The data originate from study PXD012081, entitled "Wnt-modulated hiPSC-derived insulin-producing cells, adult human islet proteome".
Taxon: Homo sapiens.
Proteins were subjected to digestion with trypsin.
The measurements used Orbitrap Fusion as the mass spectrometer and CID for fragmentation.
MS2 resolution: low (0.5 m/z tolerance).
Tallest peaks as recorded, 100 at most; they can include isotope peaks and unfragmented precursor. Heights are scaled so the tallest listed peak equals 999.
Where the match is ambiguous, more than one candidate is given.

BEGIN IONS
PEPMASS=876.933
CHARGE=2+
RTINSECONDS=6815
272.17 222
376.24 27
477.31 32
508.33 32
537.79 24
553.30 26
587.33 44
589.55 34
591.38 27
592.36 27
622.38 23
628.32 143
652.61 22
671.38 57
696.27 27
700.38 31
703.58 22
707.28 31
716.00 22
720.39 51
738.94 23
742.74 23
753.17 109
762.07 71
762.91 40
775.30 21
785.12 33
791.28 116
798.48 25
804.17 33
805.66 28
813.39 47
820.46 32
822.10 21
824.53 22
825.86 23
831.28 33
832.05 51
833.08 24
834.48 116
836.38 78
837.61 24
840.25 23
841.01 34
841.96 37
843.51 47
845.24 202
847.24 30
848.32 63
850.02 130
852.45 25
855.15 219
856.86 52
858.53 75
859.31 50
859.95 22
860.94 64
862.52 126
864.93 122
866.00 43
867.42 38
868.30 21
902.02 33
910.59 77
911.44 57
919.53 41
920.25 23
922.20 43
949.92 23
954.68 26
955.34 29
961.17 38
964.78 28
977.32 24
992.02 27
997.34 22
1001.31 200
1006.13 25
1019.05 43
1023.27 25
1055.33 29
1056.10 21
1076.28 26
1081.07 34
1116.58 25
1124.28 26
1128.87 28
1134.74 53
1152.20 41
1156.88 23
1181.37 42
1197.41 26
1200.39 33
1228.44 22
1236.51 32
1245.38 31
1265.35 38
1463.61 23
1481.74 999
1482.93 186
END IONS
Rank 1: [TMT6plex]-YDNC[Carbamidomethyl]WLALTDPR, 95%
Calculated mass: 1751.8504 Da; Intensity explained: 25%; Bond coverage: 3 of 11; Taxon: Homo sapiens; Measured neutral mass: 1751.851 Da; Residues whose order the peaks leave open: Y1-D2, C4-D10, P11-R12
Peak identities:
- b10, 1481.74
- y2, 272.17
- b10 13C, 1482.93
- b2, 508.33
- b3, 622.38
- b10-18, 1463.61